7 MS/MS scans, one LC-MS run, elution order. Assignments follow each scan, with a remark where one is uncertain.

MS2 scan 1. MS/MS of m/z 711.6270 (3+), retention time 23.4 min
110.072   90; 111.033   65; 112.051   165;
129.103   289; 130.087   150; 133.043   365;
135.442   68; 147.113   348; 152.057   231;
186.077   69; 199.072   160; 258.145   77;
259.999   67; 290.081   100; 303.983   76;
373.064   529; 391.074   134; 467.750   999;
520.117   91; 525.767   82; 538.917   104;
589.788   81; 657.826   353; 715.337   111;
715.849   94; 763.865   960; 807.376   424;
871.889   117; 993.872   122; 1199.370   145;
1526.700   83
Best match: C(pyrocam)SC(cam)ESPDHQDSRLSSQEK
Probability: 40%
Interpreted peaks: 110.072 -> H immonium, 129.103 -> y1-H2O, 130.087 -> y1-NH3, 133.043 -> C(cam) immonium, 147.113 -> y1, 258.145 -> y2-H2O, 290.081 -> internal C(cam)E, 373.064 -> b3-H2O, 391.074 -> b3, 467.750 -> y8^2+, 520.117 -> b4, 657.826 -> y11^2+, 715.337 -> y12^2+, 763.865 -> y13^2+, 807.376 -> y14^2+, 871.889 -> y15^2+, 993.872 -> b17^2+, 1199.370 -> b10, 1526.700 -> y13

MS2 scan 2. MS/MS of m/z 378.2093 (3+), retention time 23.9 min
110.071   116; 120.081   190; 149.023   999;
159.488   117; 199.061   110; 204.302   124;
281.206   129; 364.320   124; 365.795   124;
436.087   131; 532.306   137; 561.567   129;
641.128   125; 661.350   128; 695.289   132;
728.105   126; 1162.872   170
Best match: LNEIEGTLNK via the M+2 peak
Probability: 60%
Interpreted peaks: 532.306 -> y5, 661.350 -> y6

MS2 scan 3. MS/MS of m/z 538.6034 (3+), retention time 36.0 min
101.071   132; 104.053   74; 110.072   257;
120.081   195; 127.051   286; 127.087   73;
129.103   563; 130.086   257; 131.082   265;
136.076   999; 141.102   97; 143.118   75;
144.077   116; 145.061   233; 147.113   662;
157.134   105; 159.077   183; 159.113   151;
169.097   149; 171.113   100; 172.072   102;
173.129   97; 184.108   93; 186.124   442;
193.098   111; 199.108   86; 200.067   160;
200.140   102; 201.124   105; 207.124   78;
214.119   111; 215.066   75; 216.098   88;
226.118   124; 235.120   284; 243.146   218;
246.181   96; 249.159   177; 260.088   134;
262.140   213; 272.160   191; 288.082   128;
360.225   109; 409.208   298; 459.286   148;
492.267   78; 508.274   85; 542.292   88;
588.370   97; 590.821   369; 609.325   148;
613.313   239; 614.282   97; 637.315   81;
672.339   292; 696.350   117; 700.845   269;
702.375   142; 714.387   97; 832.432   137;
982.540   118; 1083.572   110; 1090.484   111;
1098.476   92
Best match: (cam)-NVASRYDEYVNVK
Probability: 15%
Not ruled out: NVASRYD(cam)EYVNVK, probability 15%; NVASRYDE(cam)YVNVK, probability 10%
Positional isomers that this scan does not fully resolve.
Interpreted peaks, taking the likeliest candidate: 129.103 -> y1-H2O, 130.086 -> y1-NH3, 136.076 -> Y immonium, 144.077 -> a1, 147.113 -> y1, 172.072 -> b1, 243.146 -> a2, 246.181 -> y2, 360.225 -> y3, 672.339 -> y11^2+

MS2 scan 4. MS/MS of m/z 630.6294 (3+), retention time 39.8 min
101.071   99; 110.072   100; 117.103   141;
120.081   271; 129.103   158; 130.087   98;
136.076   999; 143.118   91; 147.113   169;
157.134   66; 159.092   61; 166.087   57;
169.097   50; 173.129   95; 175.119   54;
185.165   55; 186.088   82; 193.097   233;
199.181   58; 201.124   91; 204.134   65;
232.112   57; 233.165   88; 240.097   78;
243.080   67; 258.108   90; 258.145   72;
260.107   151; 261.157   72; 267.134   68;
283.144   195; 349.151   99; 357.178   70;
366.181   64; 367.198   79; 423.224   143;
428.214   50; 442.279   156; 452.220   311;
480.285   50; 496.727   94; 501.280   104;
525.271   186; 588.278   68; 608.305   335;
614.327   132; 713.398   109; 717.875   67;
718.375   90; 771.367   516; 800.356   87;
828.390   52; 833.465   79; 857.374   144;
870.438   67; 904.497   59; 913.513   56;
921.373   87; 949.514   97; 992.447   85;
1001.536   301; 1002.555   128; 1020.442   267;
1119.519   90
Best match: VTYHSPD(cam)YVYGQFEK
Probability: 60%
Not ruled out: VTYH(cam)SPDYVYGQFEK, probability 10%
Positional isomers that this scan does not fully resolve.
Interpreted peaks, taking the likeliest candidate: 101.071 -> Q immonium, 110.072 -> H immonium, 120.081 -> F immonium, 129.103 -> y1-H2O, 130.087 -> y1-NH3, 136.076 -> Y immonium, 147.113 -> y1, 173.129 -> a2, 186.088 -> internal GQ, 201.124 -> b2, 258.145 -> y2-H2O, 349.151 -> internal YGQ, 423.224 -> y3, 588.278 -> b5, 608.305 -> y5, 771.367 -> y6, 857.374 -> b7, 870.438 -> y7, 992.447 -> a8, 1020.442 -> b8, 1119.519 -> b9

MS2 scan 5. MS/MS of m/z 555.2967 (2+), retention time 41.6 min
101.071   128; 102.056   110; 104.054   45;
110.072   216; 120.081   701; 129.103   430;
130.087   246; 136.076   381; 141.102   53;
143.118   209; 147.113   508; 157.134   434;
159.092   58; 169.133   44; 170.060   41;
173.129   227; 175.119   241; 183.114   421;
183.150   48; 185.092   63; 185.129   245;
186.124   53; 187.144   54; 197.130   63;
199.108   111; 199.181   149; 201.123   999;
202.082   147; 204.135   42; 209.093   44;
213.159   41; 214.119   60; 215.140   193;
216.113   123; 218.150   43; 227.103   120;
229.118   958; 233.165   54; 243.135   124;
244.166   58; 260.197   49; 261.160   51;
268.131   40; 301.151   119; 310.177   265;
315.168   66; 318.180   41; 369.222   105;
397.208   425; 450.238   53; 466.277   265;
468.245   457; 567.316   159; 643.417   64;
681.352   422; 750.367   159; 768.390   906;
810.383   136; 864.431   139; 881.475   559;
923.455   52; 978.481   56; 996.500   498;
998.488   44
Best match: LDLSNVASYK
Probability: 99%
Elemental formula: C49H80N12O17
Interpreted peaks: 129.103 -> y1-H2O, 130.087 -> y1-NH3, 136.076 -> Y immonium, 147.113 -> y1, 186.124 -> internal NV-CO, 201.123 -> a2, 202.082 -> internal SN, 214.119 -> internal NV, 229.118 -> b2, 301.151 -> internal SNV, 310.177 -> y2, 315.168 -> internal LSN, 397.208 -> y3, 450.238 -> y4-H2O, 468.245 -> y4, 567.316 -> y5, 681.352 -> y6, 768.390 -> y7, 881.475 -> y8, 978.481 -> y9-H2O, 996.500 -> y9

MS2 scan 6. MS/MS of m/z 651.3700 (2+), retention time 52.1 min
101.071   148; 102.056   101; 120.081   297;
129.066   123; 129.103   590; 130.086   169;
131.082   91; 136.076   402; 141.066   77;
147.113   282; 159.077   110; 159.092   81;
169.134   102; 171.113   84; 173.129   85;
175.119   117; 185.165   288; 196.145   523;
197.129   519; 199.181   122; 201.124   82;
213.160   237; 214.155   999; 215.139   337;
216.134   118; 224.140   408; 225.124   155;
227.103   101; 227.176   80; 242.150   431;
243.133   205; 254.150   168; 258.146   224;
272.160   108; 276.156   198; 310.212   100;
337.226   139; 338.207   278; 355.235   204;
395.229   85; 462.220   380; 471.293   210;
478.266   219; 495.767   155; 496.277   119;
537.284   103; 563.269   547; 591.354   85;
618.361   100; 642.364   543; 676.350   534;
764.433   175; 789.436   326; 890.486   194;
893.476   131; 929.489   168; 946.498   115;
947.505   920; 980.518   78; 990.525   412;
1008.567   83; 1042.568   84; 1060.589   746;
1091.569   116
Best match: QLLGTLLTGEEK
Probability: 99%
Elemental formula: C57H100N14O20
Interpreted peaks: 101.071 -> a1, 102.056 -> E immonium, 129.103 -> y1-H2O, 130.086 -> y1-NH3, 131.082 -> internal GT-CO, 141.066 -> internal GT-H2O, 147.113 -> y1, 159.077 -> internal GT, 171.113 -> internal LG, 197.129 -> internal TL-H2O, 199.181 -> internal LL-CO, 214.155 -> a2, 215.139 -> internal TL, 224.140 -> b2-H2O, 225.124 -> b2-NH3, 227.176 -> internal LL, 242.150 -> b2, 254.150 -> internal LGT-H2O, 258.146 -> y2-H2O, 272.160 -> internal LGT, 276.156 -> y2, 337.226 -> b3-H2O, 338.207 -> b3-NH3, 355.235 -> b3, 462.220 -> y4, 496.277 -> b5-NH3, 563.269 -> y5, 642.364 -> precursor-H2O^2+, 676.350 -> y6, 789.436 -> y7, 890.486 -> y8, 929.489 -> y9-H2O, 947.505 -> y9, 1008.567 -> b10-H2O, 1060.589 -> y10

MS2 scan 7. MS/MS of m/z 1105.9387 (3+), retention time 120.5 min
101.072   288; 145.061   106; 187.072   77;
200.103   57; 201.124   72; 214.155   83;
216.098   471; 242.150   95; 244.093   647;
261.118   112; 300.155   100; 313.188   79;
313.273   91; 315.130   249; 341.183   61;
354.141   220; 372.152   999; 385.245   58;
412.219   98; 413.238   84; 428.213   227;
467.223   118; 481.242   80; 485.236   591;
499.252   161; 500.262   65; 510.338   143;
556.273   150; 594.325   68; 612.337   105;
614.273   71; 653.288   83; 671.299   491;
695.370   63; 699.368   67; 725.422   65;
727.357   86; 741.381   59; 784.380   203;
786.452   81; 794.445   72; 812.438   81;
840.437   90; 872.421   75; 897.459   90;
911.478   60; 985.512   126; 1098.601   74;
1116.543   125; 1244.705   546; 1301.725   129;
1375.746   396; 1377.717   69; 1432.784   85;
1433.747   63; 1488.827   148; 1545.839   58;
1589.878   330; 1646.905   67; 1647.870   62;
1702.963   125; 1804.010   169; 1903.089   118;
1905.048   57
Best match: (cam)-DAQIADILSTAGTVVTITIMPTFIFEHIIK
Probability: 65%
Not ruled out: D(cam)AQIADILSTAGTVVTITIMPTFIFEHIIK, probability 5%
Positional isomers that this scan does not fully resolve.
Interpreted peaks, taking the likeliest candidate: 101.072 -> Q immonium, 145.061 -> a1, 187.072 -> internal AD, 200.103 -> internal AQ, 201.124 -> internal LS, 214.155 -> internal QI-CO, 216.098 -> a2, 242.150 -> internal QI, 244.093 -> b2, 300.155 -> internal IAD, 313.188 -> internal AQI, 354.141 -> b3-H2O, 372.152 -> b3, 413.238 -> internal IADI, 428.213 -> internal QIAD, 467.223 -> b4-H2O, 485.236 -> b4, 510.338 -> y4, 556.273 -> b5, 653.288 -> b6-H2O, 671.299 -> b6, 784.380 -> b7, 786.452 -> y6, 1244.705 -> y10, 1375.746 -> y11, 1488.827 -> y12, 1589.878 -> y13, 1702.963 -> y14, 1804.010 -> y15, 1903.089 -> y16

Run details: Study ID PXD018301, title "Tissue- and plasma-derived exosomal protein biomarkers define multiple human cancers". Species listed for the study: Homo sapiens and Mus musculus. Exosomes from conditioned media were isolated by sequential centrifugation and 100,000 xg ultracentrifugation; proteins were reduced, alkylated, and digested with LysC/trypsin, desalted on C18, and analysed by nano-LC-MS/MS on Q Exactive instruments. Enzyme used for proteolysis: trypsin. Ions fragmented via HCD.